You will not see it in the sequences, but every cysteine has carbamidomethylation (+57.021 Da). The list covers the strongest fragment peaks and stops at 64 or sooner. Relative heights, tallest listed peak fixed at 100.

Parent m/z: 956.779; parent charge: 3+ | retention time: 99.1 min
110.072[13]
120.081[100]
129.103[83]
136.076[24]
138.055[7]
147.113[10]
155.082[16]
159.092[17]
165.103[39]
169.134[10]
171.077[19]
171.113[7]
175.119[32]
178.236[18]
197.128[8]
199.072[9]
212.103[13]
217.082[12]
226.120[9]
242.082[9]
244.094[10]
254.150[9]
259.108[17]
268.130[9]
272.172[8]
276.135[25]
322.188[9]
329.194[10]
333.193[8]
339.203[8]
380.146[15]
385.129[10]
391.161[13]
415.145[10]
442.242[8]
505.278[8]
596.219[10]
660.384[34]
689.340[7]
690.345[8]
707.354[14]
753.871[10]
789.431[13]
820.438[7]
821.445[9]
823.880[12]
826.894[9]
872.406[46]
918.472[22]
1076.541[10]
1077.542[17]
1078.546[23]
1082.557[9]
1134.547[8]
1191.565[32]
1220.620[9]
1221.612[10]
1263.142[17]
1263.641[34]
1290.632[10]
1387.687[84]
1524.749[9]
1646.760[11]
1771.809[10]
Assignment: FQDTSEYIISCHPVGTDEEPLQFR (prob. 99%)
Calculated monoisotopic mass: 2867.3072 Da
Backbone bonds with an ion: 13 of 23
Measured neutral mass: 2867.315 Da
Assigned peaks:
110.072  immonium H
120.081  immonium F
136.076  immonium Y
169.134  int PV-28
175.119  y1
197.128  int PV
199.072  int DT-18
217.082  int DT
244.094  int QD
254.150  int PVG
259.108  b2-17
276.135  b2
322.188  y2
339.203  int PLQ
380.146  int SEY
385.129  int SCH
391.161  b3
660.384  y5
753.871  y13-18(2+)
789.431  y6
918.472  y7
1134.547  y9
1191.565  y10
1290.632  y11
1387.687  y12
1524.749  y13
1771.809  y15

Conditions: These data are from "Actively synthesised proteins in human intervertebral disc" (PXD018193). This one is from Homo sapiens. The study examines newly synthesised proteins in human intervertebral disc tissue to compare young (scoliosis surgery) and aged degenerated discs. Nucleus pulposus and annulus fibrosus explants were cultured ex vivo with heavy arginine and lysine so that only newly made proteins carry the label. Sample conditions: material: nucleus pulposus; treatment: ex vivo explant culture with heavy arginine and lysine in hypoxia (1% oxygen); time: 7 days; medium: arginine- and lysine-free alpha-MEM with 10% dialysed FBS, Arg6 and Lys4. Protein digestion was performed with trypsin. These are HCD spectra acquired on Orbitrap Fusion Lumos.